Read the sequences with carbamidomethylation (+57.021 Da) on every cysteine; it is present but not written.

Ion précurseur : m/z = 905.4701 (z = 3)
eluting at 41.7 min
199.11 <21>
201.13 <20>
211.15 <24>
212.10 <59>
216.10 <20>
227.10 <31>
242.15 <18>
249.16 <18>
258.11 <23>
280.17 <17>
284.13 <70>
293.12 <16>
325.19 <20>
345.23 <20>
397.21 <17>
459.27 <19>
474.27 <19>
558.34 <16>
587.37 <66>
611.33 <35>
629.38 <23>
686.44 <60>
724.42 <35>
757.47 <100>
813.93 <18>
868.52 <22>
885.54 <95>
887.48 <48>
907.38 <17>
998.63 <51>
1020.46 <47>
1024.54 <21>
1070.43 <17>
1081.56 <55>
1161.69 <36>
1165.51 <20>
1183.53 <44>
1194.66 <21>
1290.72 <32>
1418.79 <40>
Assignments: y(5) at 587.37 | y(6) at 686.44 | y(7) at 757.47 | y(8) at 885.54 | y(9) at 998.63 | y(10) at 1161.69 | y(11) at 1290.72 | y(13) at 1418.79 | b(2) at 211.15 | b(4) at 397.21 | b(9) at 1020.46 | b(10) at 1183.53 | b(10)-H2O at 1165.51 | internal PE-CO at 199.11 | internal PE at 227.10 | internal LQ at 242.15 | internal GAE at 258.11 | internal PEG at 284.13 | internal YE at 293.12
Candidate: LPEGTTYEEYLGAEYLQAVGNIRK
How sure: very high, 99%
Modified residues: none | Monoisotopic mass: 2713.3599 Da | Matched intensity: 60% | Backbone bonds with an ion: 12 of 23 | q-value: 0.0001 | Residues whose order the peaks leave open: L1-P2, E3-G4, T5-E9, G12-A13, G20-K24

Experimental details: Organisms in this study: Rattus norvegicus and Cavia porcellus. The sample: run type: fraction series; material: cochlea (whole tissue); health: healthy; extract: SDS-PAGE in-gel trypsin digest; fraction: gel slice 4. The digestion used trypsin. The spectra come from Q Exactive, and fragmentation was by HCD.